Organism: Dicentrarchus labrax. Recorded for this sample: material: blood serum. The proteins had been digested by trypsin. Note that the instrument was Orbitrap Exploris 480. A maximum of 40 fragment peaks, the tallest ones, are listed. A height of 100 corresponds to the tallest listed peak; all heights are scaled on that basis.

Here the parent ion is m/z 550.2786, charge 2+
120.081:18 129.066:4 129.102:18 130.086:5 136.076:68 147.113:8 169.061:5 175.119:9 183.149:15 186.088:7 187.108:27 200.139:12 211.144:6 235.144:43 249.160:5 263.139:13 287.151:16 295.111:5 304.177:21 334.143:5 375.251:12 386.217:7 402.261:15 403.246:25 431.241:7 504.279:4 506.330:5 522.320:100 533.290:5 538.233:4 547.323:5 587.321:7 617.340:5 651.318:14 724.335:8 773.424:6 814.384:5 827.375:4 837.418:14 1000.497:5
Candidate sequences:
* VYLDKFM[Oxidation]PA (80%)
Labelled peaks:
120.081 18 Imm-F
129.066 4 ?
129.102 18 ?
130.086 5 ?
136.076 68 Imm-Y
147.113 8 ?
169.061 5 ?
175.119 9 ?
183.149 15 ?
186.088 7 ?
187.108 27 y2
200.139 12 ?
211.144 6 ?
235.144 43 a2
249.160 5 ?
263.139 13 b2
287.151 16 ?
295.111 5 ?
304.177 21 ?
334.143 5 y3
375.251 12 ?
386.217 7 ?
402.261 15 ?
403.246 25 ?
431.241 7 ?
504.279 4 LDKF internal
506.330 5 ?
522.320 100 ?
533.290 5 ?
538.233 4 DKFM[Oxidation] internal
547.323 5 ?
587.321 7 ?
617.340 5 ?
651.318 14 ?
724.335 8 y6
773.424 6 y7-64
814.384 5 ?
827.375 4 ?
837.418 14 y7
1000.497 5 ?